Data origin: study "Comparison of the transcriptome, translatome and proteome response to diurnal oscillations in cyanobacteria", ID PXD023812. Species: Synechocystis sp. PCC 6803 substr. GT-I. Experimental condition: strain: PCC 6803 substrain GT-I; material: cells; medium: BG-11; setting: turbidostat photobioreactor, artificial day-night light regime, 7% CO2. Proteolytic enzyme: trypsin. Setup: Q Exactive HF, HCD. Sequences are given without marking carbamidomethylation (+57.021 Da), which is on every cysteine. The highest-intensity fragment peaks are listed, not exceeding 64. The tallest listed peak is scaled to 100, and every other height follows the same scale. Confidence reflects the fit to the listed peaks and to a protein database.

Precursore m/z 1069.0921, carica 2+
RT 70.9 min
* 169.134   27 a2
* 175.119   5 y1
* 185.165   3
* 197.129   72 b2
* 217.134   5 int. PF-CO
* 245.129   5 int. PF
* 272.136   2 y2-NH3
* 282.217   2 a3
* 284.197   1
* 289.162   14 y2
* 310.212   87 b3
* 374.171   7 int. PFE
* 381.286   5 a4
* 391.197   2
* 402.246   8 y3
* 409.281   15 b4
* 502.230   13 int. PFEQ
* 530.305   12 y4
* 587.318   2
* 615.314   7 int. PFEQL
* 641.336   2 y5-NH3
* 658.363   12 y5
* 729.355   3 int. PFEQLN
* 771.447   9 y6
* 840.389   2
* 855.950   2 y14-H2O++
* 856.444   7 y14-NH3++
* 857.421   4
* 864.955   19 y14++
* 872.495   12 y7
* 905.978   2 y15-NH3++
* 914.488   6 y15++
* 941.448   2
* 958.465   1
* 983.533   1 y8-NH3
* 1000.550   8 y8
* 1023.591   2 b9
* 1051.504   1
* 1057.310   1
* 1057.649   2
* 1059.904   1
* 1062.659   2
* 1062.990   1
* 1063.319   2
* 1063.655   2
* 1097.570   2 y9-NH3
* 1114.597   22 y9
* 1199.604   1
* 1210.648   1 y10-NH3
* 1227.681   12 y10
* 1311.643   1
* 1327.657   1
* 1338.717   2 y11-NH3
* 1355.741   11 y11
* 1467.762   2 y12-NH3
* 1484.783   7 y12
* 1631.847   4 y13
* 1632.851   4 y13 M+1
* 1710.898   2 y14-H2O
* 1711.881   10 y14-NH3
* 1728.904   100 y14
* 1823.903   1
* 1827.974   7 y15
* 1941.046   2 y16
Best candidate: (+26.02)-AVIVPFEQLNQTLQQINR 85%
PTMs: an acetaldehyde adduct on the N-terminus
Theoretical neutral mass: 2136.1691 Da
Matched intensity: 94%
Bond coverage: 16 of 17
Organism: Synechocystis sp.
Measured neutral mass: 2136.170 Da
Stretches of unproven order: A1-V2